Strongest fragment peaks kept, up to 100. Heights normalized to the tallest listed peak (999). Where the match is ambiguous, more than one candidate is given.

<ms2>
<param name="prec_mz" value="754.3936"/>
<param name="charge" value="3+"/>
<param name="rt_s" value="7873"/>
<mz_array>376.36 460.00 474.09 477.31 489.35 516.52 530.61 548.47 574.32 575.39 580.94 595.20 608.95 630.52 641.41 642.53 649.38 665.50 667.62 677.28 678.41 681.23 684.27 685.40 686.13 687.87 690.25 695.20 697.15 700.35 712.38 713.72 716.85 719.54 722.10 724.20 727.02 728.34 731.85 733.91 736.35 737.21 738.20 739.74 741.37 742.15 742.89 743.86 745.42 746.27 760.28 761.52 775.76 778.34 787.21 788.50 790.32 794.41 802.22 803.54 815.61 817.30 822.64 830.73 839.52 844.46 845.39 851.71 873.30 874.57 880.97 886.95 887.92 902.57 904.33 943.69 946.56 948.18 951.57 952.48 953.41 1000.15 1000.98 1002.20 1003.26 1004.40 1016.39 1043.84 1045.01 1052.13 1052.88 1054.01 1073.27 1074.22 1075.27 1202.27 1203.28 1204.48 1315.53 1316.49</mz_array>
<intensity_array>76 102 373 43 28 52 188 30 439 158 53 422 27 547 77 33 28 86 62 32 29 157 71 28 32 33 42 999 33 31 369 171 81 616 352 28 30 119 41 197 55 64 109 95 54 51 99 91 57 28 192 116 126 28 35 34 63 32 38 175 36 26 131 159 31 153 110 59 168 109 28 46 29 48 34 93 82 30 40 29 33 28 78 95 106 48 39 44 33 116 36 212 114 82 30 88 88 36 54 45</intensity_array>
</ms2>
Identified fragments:
- y4, 477.31
- y5 +P, 574.32
- y6 +W, 760.28
- y7 +L, 873.30
- y8 +E, 1002.20
- y9 +A, 1073.27
- y11 +LE, 1315.53
- y12 2+ +H, 727.02
- y13 2+ +P, 775.76
- b4, 641.41
- b5 +A, 712.38
- b7 +PH, 946.56
- b7 2+, 474.09
- b8 2+ +L, 530.61
- b9 2+ +E, 595.20
- b10 2+ +A, 630.52
- b11 2+ +E, 695.20
- b13 2+ +LW, 844.46
- y5 M+1, 575.39
- b4 M+1, 642.53
- y9 M+1, 1074.22
- y11 M+1, 1316.49
Best hit: (+229.16)-AGPWAPHLEAELWPSQSR - 99%
Precursor error: -0.1 ppm | Cleavages seen: 11 of 17 | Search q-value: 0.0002 | Source protein: Protein-glucosylgalactosylhydroxylysine glucosidase (PGGHG, Q32M88) | Taxon: Homo sapiens | Order taken from the database: A1-W4, S15-R18

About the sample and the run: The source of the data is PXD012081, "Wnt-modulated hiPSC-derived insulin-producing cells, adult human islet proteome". Species: Homo sapiens. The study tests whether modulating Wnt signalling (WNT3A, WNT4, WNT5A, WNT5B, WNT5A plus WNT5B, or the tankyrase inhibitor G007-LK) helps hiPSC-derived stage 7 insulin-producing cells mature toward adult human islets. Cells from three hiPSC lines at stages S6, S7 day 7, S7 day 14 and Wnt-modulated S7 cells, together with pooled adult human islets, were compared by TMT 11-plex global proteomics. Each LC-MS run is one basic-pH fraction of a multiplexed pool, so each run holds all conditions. Conditions of this sample: run type: fraction series; material: hiPSC-derived pancreatic endocrine cells and adult pancreatic islets (mixed in TMT pool); extract: basic pH reversed-phase peptide fraction. The digesting enzyme was trypsin. Fragmentation: CID; instrument: Orbitrap Fusion. Expect fragment mass errors of up to 0.5 m/z.